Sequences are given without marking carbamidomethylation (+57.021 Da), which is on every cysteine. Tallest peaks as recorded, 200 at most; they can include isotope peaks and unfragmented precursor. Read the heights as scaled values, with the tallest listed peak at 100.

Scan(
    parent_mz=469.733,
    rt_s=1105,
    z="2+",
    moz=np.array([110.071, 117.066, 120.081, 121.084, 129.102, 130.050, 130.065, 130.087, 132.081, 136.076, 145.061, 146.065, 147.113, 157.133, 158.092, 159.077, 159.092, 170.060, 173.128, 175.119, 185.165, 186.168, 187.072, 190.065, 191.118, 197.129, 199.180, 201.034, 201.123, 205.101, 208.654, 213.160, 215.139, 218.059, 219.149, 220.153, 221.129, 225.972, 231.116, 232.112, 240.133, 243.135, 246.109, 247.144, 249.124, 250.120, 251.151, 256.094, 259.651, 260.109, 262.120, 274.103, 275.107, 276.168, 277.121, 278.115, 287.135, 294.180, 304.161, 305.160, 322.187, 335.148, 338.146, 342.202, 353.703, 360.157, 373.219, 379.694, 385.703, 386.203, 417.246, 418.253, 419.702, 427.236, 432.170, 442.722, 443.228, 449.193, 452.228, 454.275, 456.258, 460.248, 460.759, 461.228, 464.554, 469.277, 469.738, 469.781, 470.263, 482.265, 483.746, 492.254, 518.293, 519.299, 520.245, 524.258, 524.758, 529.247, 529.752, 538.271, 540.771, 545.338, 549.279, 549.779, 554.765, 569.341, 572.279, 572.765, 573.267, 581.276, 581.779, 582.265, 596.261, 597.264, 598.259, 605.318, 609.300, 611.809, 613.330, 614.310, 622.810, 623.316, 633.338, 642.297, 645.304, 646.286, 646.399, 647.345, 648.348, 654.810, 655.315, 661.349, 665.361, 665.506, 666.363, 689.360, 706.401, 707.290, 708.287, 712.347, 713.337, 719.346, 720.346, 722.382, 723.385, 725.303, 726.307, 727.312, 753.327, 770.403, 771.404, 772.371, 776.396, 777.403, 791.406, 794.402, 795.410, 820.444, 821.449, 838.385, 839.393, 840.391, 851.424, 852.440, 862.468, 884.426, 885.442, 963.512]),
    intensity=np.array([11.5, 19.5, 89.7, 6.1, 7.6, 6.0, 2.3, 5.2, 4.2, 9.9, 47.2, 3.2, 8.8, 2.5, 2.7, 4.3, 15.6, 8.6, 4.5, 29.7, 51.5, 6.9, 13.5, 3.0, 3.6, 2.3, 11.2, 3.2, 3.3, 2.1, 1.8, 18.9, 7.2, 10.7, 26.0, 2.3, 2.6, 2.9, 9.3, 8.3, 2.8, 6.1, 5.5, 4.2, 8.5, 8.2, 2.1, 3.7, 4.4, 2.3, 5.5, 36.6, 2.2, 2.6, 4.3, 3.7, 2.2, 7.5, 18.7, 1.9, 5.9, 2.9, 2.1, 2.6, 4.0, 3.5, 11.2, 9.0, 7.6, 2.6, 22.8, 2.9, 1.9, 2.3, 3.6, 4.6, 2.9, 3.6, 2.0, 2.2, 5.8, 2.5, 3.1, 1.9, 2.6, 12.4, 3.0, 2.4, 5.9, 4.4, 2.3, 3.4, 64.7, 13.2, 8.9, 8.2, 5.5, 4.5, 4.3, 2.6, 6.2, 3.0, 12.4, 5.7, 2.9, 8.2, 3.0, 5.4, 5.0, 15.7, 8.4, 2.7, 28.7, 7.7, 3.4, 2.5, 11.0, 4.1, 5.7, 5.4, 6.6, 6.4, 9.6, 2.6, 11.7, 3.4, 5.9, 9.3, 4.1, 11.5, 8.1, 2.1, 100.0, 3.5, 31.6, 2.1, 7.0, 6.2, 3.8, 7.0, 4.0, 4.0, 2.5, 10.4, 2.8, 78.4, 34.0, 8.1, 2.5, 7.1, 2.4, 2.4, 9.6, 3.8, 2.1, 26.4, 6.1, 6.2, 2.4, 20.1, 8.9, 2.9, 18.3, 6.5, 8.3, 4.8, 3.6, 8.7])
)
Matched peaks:
  117.066 a2
  120.081 imm. F
  121.084 imm. F isotope
  145.061 b2
  146.065 b2 isotope
  158.092 y1-NH3
  159.077 internal-GE-CO
  175.119 y1
  187.072 internal-GE
  197.129 internal-TL-H2O
  215.139 internal-TL
  221.129 internal-FT-CO
  243.135 internal-LE
  246.109 a3
  249.124 internal-FT
  256.094 b3-H2O
  259.651 y4++
  274.103 b3
  275.107 b3 isotope
  287.135 y2-NH3
  304.161 y2
  417.246 y3
  418.253 y3 isotope
  518.293 y4
  519.299 y4 isotope
  647.345 y5-H2O
  648.348 y5-H2O isotope
  665.361 y5
  666.363 y5 isotope
  776.396 y6-H2O
  777.403 y6-H2O isotope
  794.402 y6
  795.410 y6 isotope
  851.424 y7
Suggested sequence: SGEFTLER (confident)
Modifications: none
Molecular formula: C40H63N11O15
Bonds covered: 7 of 7
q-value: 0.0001
Precursor neutral mass: 937.451 Da

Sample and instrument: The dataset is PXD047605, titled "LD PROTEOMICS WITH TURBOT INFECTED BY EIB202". The sample comes from Scophthalmus maximus. Recorded for this sample: material: liver lipid droplets; time: 48 hours post-injection; treatment: PBS injection (control). The proteins underwent trypsin digestion. Recorded with HCD fragmentation (instrument: Q Exactive HF).